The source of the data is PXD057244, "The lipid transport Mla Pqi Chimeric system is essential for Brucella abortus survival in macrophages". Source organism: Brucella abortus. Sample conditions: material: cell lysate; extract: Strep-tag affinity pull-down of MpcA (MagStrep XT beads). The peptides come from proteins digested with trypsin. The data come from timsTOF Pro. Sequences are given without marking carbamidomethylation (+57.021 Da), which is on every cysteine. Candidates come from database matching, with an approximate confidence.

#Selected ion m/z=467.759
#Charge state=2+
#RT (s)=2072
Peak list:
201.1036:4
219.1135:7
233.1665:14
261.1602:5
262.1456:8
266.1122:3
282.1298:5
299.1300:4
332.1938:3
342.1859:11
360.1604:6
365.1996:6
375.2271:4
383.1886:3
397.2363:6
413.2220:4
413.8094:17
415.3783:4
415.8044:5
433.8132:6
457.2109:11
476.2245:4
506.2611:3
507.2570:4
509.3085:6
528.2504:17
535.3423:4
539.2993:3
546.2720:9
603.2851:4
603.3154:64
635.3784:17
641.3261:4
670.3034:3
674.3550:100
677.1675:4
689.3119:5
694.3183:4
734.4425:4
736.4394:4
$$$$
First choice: FIAPMLDK
Confidence: confident
Not ruled out: nothing close
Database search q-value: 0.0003
Source protein: Ribulose-phosphate 3-epimerase (rpe, Q57DQ6)
Location: 149-156
Species: Brucella abortus
Peak annotations: a2 at 233.17; b2 at 261.16; b3 at 332.19; internal PML at 342.19; internal MLD at 360.16; y3 at 375.23; internal IAPM at 413.22; internal PMLD at 457.21; y4 at 506.26; y5 at 603.32; y6 at 674.36